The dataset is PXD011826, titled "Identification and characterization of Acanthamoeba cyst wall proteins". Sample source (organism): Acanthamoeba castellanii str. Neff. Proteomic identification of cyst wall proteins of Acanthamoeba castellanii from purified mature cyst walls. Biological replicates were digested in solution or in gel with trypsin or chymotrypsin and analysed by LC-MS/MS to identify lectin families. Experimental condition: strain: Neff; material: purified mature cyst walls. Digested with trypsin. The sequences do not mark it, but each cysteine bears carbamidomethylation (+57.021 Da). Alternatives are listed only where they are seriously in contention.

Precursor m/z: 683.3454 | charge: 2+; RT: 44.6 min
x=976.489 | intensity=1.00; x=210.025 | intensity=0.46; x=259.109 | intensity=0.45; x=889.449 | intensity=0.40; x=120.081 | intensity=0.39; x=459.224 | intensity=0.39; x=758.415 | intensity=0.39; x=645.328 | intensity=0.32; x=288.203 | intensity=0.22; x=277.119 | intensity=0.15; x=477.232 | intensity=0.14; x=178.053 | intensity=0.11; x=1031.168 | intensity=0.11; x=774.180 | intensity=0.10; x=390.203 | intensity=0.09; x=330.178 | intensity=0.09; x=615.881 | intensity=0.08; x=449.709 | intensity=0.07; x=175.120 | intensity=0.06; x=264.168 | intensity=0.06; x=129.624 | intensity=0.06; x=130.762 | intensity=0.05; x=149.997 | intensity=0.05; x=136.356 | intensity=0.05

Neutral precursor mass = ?
The calculation (m/z − 1.00728) × 2 returns 1364.676 Da.

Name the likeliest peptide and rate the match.
[+42.0106]-SFLSMLQNDLR
Match confidence: 99%

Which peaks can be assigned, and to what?
y1 (175.12) | y2 (288.20) | y5 (645.33) | y6 (758.42) | y7 (889.45) | y8 (976.49) | b2 (277.12) | b3 (390.20) | b4 (477.23) | b2-H2O (259.11) | b4-H2O (459.22) | imm F (120.08)

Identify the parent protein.
Protein MON2 homolog (ACA1_336390, L8H3Z7), residues 2 to 12.

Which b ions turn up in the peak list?
b2, b3 and b4.

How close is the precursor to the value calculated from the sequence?
The theoretical m/z is 683.3452, which gives an error of +0.3 ppm.